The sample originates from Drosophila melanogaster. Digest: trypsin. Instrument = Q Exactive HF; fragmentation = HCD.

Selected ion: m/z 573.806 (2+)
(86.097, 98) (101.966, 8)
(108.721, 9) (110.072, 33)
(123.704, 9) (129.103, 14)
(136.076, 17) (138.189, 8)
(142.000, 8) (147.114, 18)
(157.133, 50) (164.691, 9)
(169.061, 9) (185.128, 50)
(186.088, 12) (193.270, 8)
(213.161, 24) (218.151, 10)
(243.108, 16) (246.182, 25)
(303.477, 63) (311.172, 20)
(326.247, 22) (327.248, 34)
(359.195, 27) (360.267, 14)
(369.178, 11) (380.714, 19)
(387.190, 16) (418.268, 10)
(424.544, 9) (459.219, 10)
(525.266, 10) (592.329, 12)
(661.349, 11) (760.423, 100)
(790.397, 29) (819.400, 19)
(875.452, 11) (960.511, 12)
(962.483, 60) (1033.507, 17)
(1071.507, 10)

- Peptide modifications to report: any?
  None to report.

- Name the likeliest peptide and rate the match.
  IASDPASSSLAK (confidence 99%)

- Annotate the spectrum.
  86.097 is L/I immonium, 129.103 is y1-H2O, 147.114 is y1, 157.133 is a2, 185.128 is b2, 218.151 is y2, 359.195 is a4, 369.178 is b4-H2O, 380.714 is y8 2+, 387.190 is b4, 418.268 is y4, 592.329 is y6, 760.423 is y8, 875.452 is y9, 962.483 is y10

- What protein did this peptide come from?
  Dual E2 ubiquitin-conjugating enzyme/E3 ubiquitin-protein ligase BIRC6 (Bruce, A0A0B4KG50), residues 1351 to 1362.

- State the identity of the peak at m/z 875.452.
  m/z 875.452 is due to y9, that is, the last 9 residues (DPASSSLAK), charge 1+.